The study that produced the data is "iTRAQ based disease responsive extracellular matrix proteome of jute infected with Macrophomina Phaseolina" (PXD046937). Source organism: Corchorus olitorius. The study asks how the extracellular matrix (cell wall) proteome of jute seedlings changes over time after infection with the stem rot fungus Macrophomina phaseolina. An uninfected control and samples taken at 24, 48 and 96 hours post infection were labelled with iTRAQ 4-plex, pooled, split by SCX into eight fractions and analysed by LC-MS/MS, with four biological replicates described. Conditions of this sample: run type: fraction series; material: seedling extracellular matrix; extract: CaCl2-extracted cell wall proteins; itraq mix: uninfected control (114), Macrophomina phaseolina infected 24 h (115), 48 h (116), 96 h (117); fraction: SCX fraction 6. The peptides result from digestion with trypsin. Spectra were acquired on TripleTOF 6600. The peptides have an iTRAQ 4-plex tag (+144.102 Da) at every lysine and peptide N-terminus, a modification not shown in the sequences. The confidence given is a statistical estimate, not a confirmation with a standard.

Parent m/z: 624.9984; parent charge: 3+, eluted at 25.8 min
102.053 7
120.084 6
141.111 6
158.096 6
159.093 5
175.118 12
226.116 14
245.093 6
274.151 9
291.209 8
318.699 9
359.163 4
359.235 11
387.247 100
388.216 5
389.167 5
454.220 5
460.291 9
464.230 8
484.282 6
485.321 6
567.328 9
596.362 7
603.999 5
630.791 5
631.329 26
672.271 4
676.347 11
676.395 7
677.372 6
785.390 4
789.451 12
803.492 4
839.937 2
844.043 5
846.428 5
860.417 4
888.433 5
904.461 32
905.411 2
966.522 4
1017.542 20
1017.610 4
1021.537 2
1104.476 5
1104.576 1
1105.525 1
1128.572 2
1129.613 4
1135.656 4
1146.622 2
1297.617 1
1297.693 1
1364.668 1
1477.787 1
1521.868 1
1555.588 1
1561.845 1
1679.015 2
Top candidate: EIPM[Oxidation]PQIDISEATLR
Probability: 99%
Molecular formula: C78[13C]3H137N20[15N]O27S; Precursor mass error: -2.7 ppm; Intensity explained: 64%; Cleavages seen: 10 of 14; Protein match: Desiccation-related protein PCC13-62-like protein (COLO4_23383, A0A1R3IH37); Taxon: Corchorus olitorius; Residues the ladder does not order: P5-Q6, S10-E11, A12-L14
Peak identities:
102.053	E immonium
158.096	y1-17
175.118	y1
226.116	PQ internal
245.093	PM[Oxidation] internal
274.151	b1
359.235	a2
387.247	b2
389.167	SEAT internal
460.291	y4
484.282	b3
567.328	b4-64
631.329	b4
676.347	y6
789.451	y7
904.461	y8
1017.542	y9
1128.572	y10-17